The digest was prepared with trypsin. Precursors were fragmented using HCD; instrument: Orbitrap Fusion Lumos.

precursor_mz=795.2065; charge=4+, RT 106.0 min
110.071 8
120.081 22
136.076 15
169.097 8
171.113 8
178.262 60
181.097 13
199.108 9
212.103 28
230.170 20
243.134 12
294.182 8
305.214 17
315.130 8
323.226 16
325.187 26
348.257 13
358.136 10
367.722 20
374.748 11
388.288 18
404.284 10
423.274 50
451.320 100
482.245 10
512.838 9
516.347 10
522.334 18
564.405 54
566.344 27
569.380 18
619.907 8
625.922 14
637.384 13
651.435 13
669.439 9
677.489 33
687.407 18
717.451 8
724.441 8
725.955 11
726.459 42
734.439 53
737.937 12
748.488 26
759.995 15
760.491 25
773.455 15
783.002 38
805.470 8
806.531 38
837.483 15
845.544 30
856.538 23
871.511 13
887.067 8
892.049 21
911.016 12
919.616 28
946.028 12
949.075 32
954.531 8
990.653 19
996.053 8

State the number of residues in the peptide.
23 residues long.

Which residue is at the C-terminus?
Lysine (K)

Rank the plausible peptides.
(tmtpro)-LLTIDRDLMVAQFSTPNLPPSLK(tmtpro)
Certainty: fairly high
Other possibilities: none close

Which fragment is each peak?
120.081,Imm-F
305.214,whole tag
325.187,internal-PNL
374.748,y4++
423.274,y5++
451.320,y1
564.405,y2
566.344,b7++
651.435,y3
737.937,b10++
748.488,y4
773.455,b11++
837.483,b12++
845.544,y5
911.016,b13++
946.028,b14-NH3++
954.531,b14++
996.053,b15-H2O++

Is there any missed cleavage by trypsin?
Yes: after R6 (1 in all).

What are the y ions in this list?
y1, y2, y3, y4 and y5.

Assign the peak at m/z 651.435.
Assignment for m/z 651.435: y3, i.e. the last 3 residues (SLK), charge 1+.

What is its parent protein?
Acylamino-acid-releasing enzyme (Apeh, Q8R146), residues 412 to 434.